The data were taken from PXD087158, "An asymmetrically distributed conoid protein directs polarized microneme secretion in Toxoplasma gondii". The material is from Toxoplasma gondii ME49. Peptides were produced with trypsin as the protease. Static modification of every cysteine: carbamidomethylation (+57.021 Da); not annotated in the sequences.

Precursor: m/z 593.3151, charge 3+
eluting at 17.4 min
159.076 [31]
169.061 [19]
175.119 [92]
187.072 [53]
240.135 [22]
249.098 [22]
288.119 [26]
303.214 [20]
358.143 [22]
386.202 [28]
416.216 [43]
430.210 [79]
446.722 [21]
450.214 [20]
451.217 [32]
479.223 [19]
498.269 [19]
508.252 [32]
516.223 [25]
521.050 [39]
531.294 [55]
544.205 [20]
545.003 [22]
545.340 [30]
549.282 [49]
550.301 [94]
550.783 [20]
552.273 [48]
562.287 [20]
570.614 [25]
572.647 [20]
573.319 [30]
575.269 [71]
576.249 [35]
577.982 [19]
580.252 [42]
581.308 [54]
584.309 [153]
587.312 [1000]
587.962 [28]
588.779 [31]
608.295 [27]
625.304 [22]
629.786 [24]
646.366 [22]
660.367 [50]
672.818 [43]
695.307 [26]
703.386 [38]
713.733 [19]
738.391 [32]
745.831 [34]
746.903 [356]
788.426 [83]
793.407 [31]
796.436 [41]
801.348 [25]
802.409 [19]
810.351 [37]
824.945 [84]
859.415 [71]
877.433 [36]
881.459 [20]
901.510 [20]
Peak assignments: y1 (175.12), y2 (303.21), y4 (545.34), y5 (660.37), y6 (788.43), y7 (901.51), y10^2+ (646.37), y11^2+ (703.39), y12^2+ (746.90), y12^3+ (498.27), y13^2+ (796.44), y13^3+ (531.29), y14^2+ (824.95), y14^3+ (550.30), b2 (187.07), b8 (877.43), b14^2+ (802.41), y6-NH3^2+ (386.20), y12-NH3^2+ (738.39), b2-H2O (169.06), b6-H2O (625.30), b8-H2O (859.42), b8-H2O^2+ (430.21), b10-H2O^2+ (550.78), b11-H2O^2+ (608.30), b12-H2O^2+ (672.82), b14-H2O^2+ (793.41), a2 (159.08), precursor-H2O^3+ (587.31)
Rank 1: EGVSNRPHLQDELKR
Confidence: 99%
Modified residues: none; Chemical formula: C74H124N26O25; Error: +0.2 ppm; Explained intensity: 68%; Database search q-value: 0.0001; Order not fixed by the main ion series: R6-H8, E12-L13